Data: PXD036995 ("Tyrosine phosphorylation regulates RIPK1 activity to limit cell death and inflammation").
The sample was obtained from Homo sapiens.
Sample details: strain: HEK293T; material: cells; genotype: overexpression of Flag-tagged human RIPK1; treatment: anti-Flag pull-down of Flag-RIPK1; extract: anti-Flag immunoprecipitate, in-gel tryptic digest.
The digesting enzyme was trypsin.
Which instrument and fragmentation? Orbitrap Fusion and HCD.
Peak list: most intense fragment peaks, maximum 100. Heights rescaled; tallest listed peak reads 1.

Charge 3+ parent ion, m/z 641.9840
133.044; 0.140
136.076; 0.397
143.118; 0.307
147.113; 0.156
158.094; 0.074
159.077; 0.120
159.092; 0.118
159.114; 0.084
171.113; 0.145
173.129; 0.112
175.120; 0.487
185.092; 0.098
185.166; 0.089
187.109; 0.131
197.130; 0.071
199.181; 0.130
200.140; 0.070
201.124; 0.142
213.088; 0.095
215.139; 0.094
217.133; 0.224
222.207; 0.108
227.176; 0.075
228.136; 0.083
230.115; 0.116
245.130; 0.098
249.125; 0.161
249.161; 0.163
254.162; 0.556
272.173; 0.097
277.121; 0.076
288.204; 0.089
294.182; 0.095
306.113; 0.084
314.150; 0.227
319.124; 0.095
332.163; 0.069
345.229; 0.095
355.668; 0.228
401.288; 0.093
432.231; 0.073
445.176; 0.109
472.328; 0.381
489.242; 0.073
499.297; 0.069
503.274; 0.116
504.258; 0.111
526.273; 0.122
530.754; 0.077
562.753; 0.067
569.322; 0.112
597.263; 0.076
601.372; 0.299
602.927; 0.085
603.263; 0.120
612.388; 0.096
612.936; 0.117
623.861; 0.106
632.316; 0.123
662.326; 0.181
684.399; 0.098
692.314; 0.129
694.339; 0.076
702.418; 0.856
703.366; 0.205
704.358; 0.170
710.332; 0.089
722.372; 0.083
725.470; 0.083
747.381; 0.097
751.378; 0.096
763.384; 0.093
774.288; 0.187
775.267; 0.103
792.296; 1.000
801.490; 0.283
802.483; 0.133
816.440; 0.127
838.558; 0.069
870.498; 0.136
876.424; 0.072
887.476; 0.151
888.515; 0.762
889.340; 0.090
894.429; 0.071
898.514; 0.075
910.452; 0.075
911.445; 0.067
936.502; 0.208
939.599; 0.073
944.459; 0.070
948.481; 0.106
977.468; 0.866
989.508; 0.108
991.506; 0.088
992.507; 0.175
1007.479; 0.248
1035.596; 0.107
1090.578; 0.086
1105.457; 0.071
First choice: RPSANC[Trioxidation]DPFSVTEALIR (0.85); anything else (0.15)
Calculated mass: 1922.9156 Da
Bond coverage: 12 of 16
Protein: Glutamine synthetase (GLUL, P15104)
Taxon: Homo sapiens
Fragment annotation: y1-NH3 at 158.094, y1 at 175.120, b2 at 254.162, y2 at 288.204, int. PFS-H2O at 314.150, int. PFS at 332.163, y3 at 401.288, b8²⁺ at 445.176, y4 at 472.328, b5 at 526.273, y5 at 601.372, y6-H2O at 684.399, y6 at 702.418, b7-H2O at 774.288, b7-NH3 at 775.267, b7 at 792.296, y7 at 801.490, y8-H2O at 870.498, y8 at 888.515, b8 at 889.340, y9 at 1035.596, b10-H2O at 1105.457